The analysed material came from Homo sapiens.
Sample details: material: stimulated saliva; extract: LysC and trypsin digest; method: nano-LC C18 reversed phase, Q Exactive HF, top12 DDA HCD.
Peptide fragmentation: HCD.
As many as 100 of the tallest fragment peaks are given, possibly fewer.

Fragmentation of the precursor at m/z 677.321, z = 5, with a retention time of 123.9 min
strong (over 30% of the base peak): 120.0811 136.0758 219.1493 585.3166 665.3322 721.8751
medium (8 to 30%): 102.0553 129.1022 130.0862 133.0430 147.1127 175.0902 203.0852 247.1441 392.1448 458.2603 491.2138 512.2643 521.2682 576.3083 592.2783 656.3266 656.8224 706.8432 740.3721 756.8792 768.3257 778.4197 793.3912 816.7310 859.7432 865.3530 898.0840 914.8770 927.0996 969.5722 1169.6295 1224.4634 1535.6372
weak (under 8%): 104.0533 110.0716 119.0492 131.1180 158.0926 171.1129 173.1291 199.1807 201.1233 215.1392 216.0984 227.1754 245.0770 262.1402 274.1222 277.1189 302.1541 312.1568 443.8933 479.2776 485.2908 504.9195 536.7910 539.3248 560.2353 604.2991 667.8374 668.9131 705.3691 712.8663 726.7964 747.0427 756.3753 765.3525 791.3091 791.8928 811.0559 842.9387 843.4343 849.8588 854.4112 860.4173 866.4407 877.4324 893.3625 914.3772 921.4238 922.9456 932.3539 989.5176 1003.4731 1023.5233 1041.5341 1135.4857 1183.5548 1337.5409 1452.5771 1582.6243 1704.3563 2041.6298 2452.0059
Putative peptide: VFEDLSDEAERDEYELLC[Carbamidomethyl]PDNTRKPVDK 99%
Mods: carbamidomethylation on C18; Share of listed intensity explained: 70%; Measured neutral mass: 3381.569 Da; Residues the ladder does not order: V1-F2, E3-D4, A9-E10, R11-E13, N21-K24, P25-V26
Fragment ions: 102.0553 Imm-E, 120.0811 Imm-F, 129.1022 y1-H2O, 130.0862 y1-NH3, 133.0430 Imm-C(cam), 136.0758 Imm-Y, 147.1127 y1, 173.1291 int(LS-CO), 199.1807 int(LL-CO), 201.1233 int(LS), 216.0984 int(NT), 219.1493 a2, 227.1754 int(LL), 245.0770 int(ED), 247.1441 b2, 262.1402 y2, 274.1222 int(LC[Carbamidomethyl]), 277.1189 int(FE), 312.1568 int(PVD), 392.1448 int(FED), 443.8933 y11+++, 458.2603 y4, 479.2776 y8++, 491.2138 b4, 536.7910 y9++, 576.3083 y10-H2O++, 585.3166 y10++, 604.2991 b5, 656.3266 y11-H2O++, 656.8224 y11-NH3++, 665.3322 y11++, 712.8663 y12-H2O++, 721.8751 y12++, 768.3257 b13++, 778.4197 y13++, 816.7310 y20+++, 842.9387 y14++, 843.4343 y14++ M+1, 849.8588 b14++, 859.7432 y21+++, 898.0840 y22+++, 914.3772 b15++, 914.8770 b15++ M+1, 927.0996 y23+++, 1135.4857 b10, 1169.6295 y10, 1535.6372 b13